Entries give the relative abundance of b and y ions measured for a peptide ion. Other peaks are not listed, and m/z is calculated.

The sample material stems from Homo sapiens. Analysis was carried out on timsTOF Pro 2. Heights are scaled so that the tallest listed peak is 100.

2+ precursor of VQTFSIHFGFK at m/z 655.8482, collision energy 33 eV
329.182(72.4) = b(3);
498.271(61.2) = y(4);
635.330(43.3) = y(5);
676.366(72.4) = b(6);
748.414(43.3) = y(6);
813.425(100.0) = b(7);
835.446(40.3) = y(7);
982.515(32.8) = y(8);
1083.562(53.0) = y(9)

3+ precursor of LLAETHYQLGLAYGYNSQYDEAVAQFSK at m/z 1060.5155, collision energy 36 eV
509.272(38.4) = y(4);
580.309(100.0) = y(5);
655.859(56.3) = b(12) 2+;
665.362(78.8) = b(6);
679.377(60.9) = y(6);
737.390(16.6) = b(13) 2+;
765.901(84.1) = b(14) 2+;
853.886(67.5) = y(15) 2+;
935.418(55.6) = y(16) 2+;
970.937(49.7) = y(17) 2+;
994.484(37.1) = y(9);
1027.479(70.2) = y(18) 2+;
1157.547(45.7) = y(10);
1215.566(38.4) = b(21) 2+;
1239.673(54.3) = b(11);
1251.085(40.4) = b(22) 2+;
1300.619(34.4) = b(23) 2+;
1310.710(33.8) = b(12);
1372.638(48.3) = y(12)

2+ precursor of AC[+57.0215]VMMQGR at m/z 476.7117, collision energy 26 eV
491.239(76.3) = y(4);
593.224(58.5) = b(5);
622.280(55.9) = y(5);
721.348(39.8) = y(6);
778.304(100.0) = b(7)

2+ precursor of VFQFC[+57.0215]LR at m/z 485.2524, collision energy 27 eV
288.203(81.2) = y(2);
375.203(100.0) = b(3);
448.234(90.6) = y(3);
595.302(45.3) = y(4);
723.361(88.7) = y(5);
870.429(98.1) = y(6)

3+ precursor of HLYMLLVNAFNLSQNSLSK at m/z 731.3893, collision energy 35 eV
251.150(38.3) = b(2);
386.215(40.1) = b(6) 2+;
438.743(63.6) = y(8) 2+;
545.254(33.2) = b(4);
548.304(49.8) = y(5);
658.338(70.5) = b(5);
661.839(42.4) = y(12) 2+;
676.362(32.7) = y(6);
763.394(100.0) = y(7);
771.422(44.2) = b(6);
870.491(36.9) = b(7);
876.479(14.3) = y(8);
980.011(40.6) = b(17) 2+;
990.521(33.2) = y(9);
1055.571(56.2) = b(9);
1137.590(34.6) = y(10);
1202.639(4.1) = b(10)